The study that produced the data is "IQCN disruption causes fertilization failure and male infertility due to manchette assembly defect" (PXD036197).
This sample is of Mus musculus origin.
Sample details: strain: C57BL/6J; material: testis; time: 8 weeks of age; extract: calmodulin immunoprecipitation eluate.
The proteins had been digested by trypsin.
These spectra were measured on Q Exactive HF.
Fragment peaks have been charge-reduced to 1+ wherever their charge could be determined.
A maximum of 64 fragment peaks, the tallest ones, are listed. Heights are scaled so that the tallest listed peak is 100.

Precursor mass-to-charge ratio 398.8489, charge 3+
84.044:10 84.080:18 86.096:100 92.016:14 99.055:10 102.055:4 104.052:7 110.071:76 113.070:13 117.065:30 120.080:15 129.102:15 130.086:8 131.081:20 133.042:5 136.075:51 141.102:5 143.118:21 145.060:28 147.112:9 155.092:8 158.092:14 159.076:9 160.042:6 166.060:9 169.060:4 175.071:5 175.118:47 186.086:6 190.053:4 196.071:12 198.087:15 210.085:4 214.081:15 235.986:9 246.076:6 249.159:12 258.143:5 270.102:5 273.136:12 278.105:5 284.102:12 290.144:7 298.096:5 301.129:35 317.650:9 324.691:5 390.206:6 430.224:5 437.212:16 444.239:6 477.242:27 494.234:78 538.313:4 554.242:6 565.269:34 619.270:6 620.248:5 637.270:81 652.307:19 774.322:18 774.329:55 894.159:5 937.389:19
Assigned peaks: y1 +R (175.118), y4 +GTG (390.206), y5 +S (477.242), y6 +C[+57.0215] (637.270), y7 +H (774.329), y8 +Y (937.389), b2 +SG (145.060), b3 +I (258.143), y1-NH3 (158.092), y6-NH3 (620.248), a2 (117.065), GT-CO internal (131.081), GT internal (159.076), HC[+57.0215]-CO internal (270.102), YH-CO internal (273.136), HC[+57.0215] internal (298.096), YH internal (301.129), immonium L/I (86.096), immonium H (110.071), immonium C(cam) (133.042), immonium Y (136.075)
Candidates:
* SGIYHC[+57.0215]SGTGR [99%]
Mods: carbamidomethylation on C6
Chemical formula: C48H75N17O17S
Calculated monoisotopic mass: 1193.5248 Da
Mass error: +0.1 ppm
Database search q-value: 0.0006
Observed mass: 1193.525 Da
Cleavage: one end was not made by the enzyme